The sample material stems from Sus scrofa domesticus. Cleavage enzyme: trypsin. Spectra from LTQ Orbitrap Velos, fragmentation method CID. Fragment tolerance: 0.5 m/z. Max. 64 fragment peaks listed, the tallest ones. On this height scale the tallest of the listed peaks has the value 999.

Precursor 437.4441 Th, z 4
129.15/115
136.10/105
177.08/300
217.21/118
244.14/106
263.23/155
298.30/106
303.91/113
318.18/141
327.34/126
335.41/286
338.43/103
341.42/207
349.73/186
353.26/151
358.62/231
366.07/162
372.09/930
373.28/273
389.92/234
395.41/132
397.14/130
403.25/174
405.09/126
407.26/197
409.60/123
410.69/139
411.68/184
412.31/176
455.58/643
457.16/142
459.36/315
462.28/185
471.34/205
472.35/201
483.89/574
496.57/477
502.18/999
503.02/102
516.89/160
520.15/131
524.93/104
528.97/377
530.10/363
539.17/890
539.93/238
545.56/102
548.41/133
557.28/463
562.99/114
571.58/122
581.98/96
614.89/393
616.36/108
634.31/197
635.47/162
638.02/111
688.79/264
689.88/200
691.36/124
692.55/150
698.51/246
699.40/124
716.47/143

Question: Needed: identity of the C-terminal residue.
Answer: Arginine (R)

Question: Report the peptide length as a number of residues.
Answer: Peptide length = 13 residues.

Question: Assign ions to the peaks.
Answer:
528.97 y4+
455.58 y6++
483.89 y7++
557.28 y8++
614.89 y9++
459.36 y10+++
244.14 b2+
634.31 b5+
516.89 b8++
372.09 b3+ or y8+++
502.18 y11+++ or b4-NH3+

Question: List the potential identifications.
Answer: NEKFDFGH[Carbamidomethyl]WGHC[Carbamidomethyl]R - 0.85

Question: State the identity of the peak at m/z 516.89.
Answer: m/z 516.89 is b8++: the first 8 residues (NEKFDFGH), charge 2+.

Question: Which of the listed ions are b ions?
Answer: b2, b5 and b8.

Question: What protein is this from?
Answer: Sperm-associated acrosin inhibitor (P26461), residues 77 to 89; number of other genes with the same peptide: 20.